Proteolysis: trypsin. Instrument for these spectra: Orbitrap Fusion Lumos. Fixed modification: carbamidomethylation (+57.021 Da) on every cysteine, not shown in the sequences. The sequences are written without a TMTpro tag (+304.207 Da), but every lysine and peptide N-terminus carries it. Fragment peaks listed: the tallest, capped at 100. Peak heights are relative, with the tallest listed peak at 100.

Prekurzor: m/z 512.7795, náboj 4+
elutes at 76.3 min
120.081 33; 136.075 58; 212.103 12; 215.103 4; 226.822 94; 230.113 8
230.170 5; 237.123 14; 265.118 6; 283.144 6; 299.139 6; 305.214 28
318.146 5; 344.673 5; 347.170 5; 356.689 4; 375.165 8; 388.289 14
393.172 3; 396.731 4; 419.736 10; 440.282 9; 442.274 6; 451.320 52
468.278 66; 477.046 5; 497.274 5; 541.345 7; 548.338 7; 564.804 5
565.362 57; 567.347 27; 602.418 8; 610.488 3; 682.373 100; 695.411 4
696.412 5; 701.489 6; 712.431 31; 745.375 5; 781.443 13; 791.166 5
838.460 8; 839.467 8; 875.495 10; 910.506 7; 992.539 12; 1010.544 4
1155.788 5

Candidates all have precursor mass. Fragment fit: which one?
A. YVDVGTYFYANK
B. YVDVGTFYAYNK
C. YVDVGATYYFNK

C, that is, YVDVGATYYFNK.

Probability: 0.99
Annotation:
  120.081 immonium F
  136.075 immonium Y
  212.103 internal GAT-H2O
  215.103 internal VD
  230.113 internal GAT
  237.123 internal TY-CO
  265.118 internal TY
  305.214 whole tag
  440.282 a1
  451.320 y1
  468.278 b1
  548.338 y2-NH3
  565.362 y2
  567.347 b2
  682.373 b3
  695.411 y3-NH3
  712.431 y3
  781.443 b4
  838.460 b5
  839.467 b5 iso1
  875.495 y4
  992.539 b7-H2O
  1010.544 b7